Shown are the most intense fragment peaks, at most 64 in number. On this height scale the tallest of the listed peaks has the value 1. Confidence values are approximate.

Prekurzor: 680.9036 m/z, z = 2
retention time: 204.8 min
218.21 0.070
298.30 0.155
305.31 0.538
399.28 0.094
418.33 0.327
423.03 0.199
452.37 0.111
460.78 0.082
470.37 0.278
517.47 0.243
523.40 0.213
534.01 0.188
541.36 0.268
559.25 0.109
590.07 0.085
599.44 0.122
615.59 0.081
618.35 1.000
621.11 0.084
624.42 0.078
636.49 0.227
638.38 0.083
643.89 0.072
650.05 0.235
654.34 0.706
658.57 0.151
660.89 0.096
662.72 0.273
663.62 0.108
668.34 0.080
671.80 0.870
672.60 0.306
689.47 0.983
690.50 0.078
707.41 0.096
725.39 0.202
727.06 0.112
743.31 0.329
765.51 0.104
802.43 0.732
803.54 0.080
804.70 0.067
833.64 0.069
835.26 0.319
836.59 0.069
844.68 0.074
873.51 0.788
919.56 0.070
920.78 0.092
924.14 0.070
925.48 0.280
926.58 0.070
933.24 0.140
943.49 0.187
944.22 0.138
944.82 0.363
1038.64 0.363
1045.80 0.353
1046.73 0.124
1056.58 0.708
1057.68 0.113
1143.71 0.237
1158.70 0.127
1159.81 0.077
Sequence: TTLTAAIATVLSAK (almost certain, 99%)
Modifications: none
Chemical formula: C60H109N15O20
Mass error: -3.4 ppm
Measured neutral mass: 1359.793 Da
Assignments: {"618.35": "y6+", "689.47": "y7+", "671.80": "precursor-H2O++", "873.51": "y9+", "802.43": "y8+", "1056.58": "b11+", "654.34": "b7-H2O+", "305.31": "y3+", "944.82": "y10+", "1038.64": "b11-H2O+", "1045.80": "y11+", "743.31": "b8+", "418.33": "y4+", "925.48": "b10-H2O+", "470.37": "b5-H2O+", "541.36": "b6-H2O+", "517.47": "y5+", "1143.71": "b12+", "523.40": "y11++", "725.39": "b8-H2O+", "943.49": "b10+", "298.30": "b3-H2O+", "1158.70": "y12+", "1046.73": "y11+ iso1", "1057.68": "b11+ iso1", "559.25": "b6+", "399.28": "b4-H2O+", "803.54": "y8+ iso1", "690.50": "y7+ iso1", "1159.81": "y12+ iso1", "844.68": "b9+", "218.21": "y2+"}

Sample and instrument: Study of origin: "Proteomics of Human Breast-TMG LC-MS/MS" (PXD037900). Recorded for this sample: organism: Homo sapiens; material: decellularized breast tissue extracellular matrix; method: nanoLC-MS/MS, LTQ-Orbitrap Elite. Cleavage enzyme: trypsin. The spectra were recorded with CID fragmentation. Expect fragment mass errors of up to 0.5 m/z.